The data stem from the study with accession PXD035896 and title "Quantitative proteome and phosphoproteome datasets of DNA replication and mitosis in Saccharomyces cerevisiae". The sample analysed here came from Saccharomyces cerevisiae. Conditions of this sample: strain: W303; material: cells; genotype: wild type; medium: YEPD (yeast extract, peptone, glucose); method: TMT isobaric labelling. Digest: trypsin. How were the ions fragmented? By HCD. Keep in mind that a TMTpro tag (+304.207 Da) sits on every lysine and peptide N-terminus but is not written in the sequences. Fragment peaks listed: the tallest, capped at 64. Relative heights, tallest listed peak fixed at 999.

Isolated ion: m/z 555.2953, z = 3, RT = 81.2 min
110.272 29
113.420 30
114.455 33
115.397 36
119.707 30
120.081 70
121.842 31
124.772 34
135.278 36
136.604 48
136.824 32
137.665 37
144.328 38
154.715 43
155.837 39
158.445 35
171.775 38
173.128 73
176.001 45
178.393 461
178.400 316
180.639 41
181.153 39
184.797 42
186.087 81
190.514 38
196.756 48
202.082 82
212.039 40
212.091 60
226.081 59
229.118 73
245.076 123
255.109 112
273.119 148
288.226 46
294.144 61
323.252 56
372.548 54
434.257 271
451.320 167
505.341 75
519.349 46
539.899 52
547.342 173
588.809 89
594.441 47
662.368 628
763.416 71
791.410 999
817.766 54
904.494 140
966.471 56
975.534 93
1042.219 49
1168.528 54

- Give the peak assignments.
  [(186.087, "int. AN"), (202.082, "int. NS"), (229.118, "y2-NH3+"), (245.076, "int. DE"), (255.109, "int. ANS-H2O"), (273.119, "int. ANS"), (434.257, "b1+"), (519.349, "a2+"), (547.342, "b2+"), (662.368, "b3+"), (763.416, "a4+"), (791.410, "b4+"), (904.494, "b5+"), (975.534, "b6+")]

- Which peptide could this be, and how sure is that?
  * ELDEIANSLENL (98%)